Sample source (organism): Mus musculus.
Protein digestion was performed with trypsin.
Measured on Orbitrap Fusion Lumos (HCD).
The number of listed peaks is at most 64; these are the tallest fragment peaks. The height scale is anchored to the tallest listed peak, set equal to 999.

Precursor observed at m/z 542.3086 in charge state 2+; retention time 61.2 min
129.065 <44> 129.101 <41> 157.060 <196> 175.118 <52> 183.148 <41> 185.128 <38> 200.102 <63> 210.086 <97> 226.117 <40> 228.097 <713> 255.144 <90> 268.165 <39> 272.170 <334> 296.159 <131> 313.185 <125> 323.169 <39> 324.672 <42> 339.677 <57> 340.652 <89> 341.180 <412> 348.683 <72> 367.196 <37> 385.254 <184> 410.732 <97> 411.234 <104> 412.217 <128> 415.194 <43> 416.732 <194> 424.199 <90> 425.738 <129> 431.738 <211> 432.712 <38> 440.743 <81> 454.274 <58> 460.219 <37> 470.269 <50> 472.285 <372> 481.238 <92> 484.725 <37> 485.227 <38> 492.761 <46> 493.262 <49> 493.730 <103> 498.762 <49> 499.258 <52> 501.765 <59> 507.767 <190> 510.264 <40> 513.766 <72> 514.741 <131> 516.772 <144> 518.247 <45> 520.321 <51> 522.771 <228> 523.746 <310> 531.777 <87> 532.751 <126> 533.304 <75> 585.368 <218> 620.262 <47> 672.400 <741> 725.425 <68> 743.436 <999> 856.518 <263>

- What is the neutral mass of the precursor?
  Using (m/z − 1.00728) × 2, the mass is 1082.603 Da.

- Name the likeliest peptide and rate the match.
  [Formyl]-QALASISLPR
ID confidence: fairly high

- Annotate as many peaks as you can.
  a1 = 129.065, b1 = 157.060, y1 = 175.118, AL internal = 185.128, a2 = 200.102, b2-H2O = 210.086, b2 = 228.097, y2-NH3 = 255.144, y2 = 272.170, a3 = 313.185, b3-H2O = 323.169, b3 = 341.180, y3 = 385.254, b4 = 412.217, y4-H2O = 454.274, y4 = 472.285, b5-H2O = 481.238, precursor-H2O 2+ = 533.304, y5 = 585.368, y6 = 672.400, y7-H2O = 725.425, y7 = 743.436, y8 = 856.518

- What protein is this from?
  Myeloperoxidase (Mpo, P11247), residues 666 to 675.

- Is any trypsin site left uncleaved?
  It has none.

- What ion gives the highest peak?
  The peak at m/z 743.436 belongs to y7, i.e. the last 7 residues (ASISLPR), charge 1+.